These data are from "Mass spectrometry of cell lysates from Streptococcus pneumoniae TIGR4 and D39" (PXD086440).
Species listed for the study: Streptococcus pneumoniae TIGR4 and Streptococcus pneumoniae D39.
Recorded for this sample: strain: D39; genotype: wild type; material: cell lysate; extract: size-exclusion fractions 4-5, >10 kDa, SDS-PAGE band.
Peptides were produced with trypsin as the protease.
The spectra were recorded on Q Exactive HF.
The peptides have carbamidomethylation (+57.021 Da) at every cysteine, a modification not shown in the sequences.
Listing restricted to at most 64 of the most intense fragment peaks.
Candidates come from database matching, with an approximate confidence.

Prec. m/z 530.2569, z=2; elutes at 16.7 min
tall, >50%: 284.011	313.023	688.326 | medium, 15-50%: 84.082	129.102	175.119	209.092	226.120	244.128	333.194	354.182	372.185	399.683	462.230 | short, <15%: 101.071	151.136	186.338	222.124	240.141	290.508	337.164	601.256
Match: DKQPEEASR (0.99)
PTMs: none; Formula: C42H70N14O18; Monoisotopic mass: 1058.4993 Da; Bond coverage: 5 of 8; Protein: Capsular polysaccharide biosynthesis protein CpsC (cps2C, Q9ZII7); Location: 129-137; Observed mass: 1058.499 Da; Order not shown by the fragments: D1-K2, P4-E5, E6-A7
Identified fragments: 175.119 y1, 462.230 y4, 688.326 y6, 244.128 b2, 372.185 b3, 399.683 b7^2+, 226.120 b2-H2O, 354.182 b3-H2O, 84.082 K-NH3 immonium, 101.071 Q immonium